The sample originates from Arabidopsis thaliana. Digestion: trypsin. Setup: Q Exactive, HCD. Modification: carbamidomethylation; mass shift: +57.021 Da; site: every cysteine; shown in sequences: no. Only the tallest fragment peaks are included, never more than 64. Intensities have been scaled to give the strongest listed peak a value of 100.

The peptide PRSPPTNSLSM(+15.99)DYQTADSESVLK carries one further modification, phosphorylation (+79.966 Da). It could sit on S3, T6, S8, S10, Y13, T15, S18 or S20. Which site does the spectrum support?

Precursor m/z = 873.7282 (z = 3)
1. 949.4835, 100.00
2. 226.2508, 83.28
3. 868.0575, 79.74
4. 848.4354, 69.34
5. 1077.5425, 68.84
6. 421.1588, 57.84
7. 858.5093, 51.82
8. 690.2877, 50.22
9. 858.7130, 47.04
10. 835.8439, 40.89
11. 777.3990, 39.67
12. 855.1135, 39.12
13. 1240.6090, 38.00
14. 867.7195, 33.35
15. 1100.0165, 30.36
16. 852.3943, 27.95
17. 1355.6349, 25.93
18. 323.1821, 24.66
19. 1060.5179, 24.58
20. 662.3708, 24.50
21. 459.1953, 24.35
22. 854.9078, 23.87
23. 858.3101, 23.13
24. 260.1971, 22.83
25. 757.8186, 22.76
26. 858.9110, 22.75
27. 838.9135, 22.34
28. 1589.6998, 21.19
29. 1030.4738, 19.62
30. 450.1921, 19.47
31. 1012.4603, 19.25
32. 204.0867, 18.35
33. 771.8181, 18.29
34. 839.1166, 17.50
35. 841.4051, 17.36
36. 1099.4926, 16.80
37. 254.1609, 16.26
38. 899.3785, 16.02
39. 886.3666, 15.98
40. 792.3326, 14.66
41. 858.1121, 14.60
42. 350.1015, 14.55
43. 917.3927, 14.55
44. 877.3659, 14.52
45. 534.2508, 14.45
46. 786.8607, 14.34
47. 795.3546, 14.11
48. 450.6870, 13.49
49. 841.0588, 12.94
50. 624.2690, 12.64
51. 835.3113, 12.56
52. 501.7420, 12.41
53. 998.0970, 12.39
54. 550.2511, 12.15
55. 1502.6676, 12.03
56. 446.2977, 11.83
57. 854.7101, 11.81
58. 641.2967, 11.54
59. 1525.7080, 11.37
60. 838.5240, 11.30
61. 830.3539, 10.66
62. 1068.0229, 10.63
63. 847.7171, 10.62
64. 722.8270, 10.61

PRS(+79.97)PPTNSLSM(+15.99)DYQTADSESVLK, modified at S3. A modification at S3 accounts for b3 at 421.1588 and y20^2 at 1100.0165, whereas one at T6 does not. Agreement with b3 at 421.1588, b7 at 830.3539 and y20^2 at 1100.0165 is found for S3 but not for S8. Looking at b3 at 421.1588, b8^2 at 459.1953 and y20^2 at 1100.0165, the match is with S3, not with S10.

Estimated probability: 0.98
Labelled peaks:
  254.1609 b2
  260.1971 y2
  323.1821 b3-H3PO4
  350.1015 internal SM(+15.99)D
  421.1588 b3
  446.2977 y4
  450.1921 b8-H2O^2
  450.6870 b8-NH3^2
  459.1953 b8^2
  550.2511 b10-H2O^2
  641.2967 b12-H3PO4^2
  662.3708 y6
  690.2877 b12^2
  722.8270 b13-H3PO4^2
  771.8181 b13^2
  777.3990 y7
  786.8607 b14-H3PO4^2
  795.3546 y14^2
  830.3539 b7
  835.8439 b14^2
  841.0588 prec-H3PO4^3
  848.4354 y8
  852.3943 prec-CH4SO^3
  867.7195 prec-H2O^3
  868.0575 prec-NH3^3
  877.3659 b15-H2O^2
  886.3666 b15^2
  899.3785 b8-H2O
  917.3927 b8
  949.4835 y9
  1012.4603 b9-H2O
  1030.4738 b9
  1060.5179 y10-NH3
  1077.5425 y10
  1099.4926 b10-H2O
  1100.0165 y20^2
  1240.6090 y11
  1355.6349 y12
  1502.6676 y13
  1525.7080 y14-CH4SO
  1589.6998 y14